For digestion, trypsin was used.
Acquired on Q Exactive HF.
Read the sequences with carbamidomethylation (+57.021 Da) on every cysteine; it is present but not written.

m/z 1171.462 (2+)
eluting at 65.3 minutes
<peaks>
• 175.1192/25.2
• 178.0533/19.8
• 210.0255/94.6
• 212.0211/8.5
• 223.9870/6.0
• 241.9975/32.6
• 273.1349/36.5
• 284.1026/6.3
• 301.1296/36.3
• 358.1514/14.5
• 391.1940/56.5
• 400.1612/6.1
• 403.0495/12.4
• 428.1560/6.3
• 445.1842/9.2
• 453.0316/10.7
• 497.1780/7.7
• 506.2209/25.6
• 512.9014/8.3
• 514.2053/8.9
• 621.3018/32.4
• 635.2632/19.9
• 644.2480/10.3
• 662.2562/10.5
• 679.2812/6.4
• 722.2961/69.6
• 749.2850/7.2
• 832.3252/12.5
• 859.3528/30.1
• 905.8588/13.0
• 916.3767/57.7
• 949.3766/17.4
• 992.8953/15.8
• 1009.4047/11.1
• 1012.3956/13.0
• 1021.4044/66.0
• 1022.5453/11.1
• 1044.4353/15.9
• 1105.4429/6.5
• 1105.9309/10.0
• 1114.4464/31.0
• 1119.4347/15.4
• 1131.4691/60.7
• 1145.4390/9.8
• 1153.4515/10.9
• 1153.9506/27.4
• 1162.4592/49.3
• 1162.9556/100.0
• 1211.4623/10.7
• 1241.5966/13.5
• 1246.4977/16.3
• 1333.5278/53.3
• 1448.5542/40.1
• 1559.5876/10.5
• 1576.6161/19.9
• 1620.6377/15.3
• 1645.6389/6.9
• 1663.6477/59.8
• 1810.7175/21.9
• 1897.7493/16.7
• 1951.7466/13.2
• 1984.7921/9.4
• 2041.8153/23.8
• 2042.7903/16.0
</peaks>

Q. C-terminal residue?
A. Arginine [R].

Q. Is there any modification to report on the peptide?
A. No modifications to list.

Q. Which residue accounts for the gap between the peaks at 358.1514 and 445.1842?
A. Taking the difference yields 87.0328, in agreement with serine (S), residue mass 87.0320.

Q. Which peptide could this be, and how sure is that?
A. NWGSSFSQDSDSQGHSEDSER (secure, 99%)

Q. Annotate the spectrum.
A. 175.1192 y_1; 273.1349 a_2; 284.1026 b_2-17; 301.1296 b_2; 358.1514 b_3; 391.1940 y_3; 428.1560 b_4-17; 445.1842 b_4; 506.2209 y_4; 514.2053 b_5-18; 635.2632 y_5; 662.2562 b_6-17; 679.2812 b_6; 722.2961 y_6; 749.2850 b_7-17; 832.3252 y_15^2+; 859.3528 y_7; 905.8588 y_16^2+; 916.3767 y_8; 949.3766 y_17^2+; 992.8953 y_18^2+; 1009.4047 b_9; 1012.3956 y_19-18^2+; 1021.4044 y_19^2+; 1044.4353 y_9; 1105.4429 y_20-18^2+; 1105.9309 y_20-17^2+; 1114.4464 y_20^2+; 1131.4691 y_10; 1162.4592 parent-18^2+; 1162.9556 parent-17^2+; 1211.4623 b_11; 1246.4977 y_11; 1333.5278 y_12; 1448.5542 y_13; 1559.5876 y_14-17; 1576.6161 y_14; 1620.6377 b_15; 1645.6389 y_15-18; 1663.6477 y_15; 1810.7175 y_16; 1897.7493 y_17; 1951.7466 b_18; 1984.7921 y_18; 2041.8153 y_19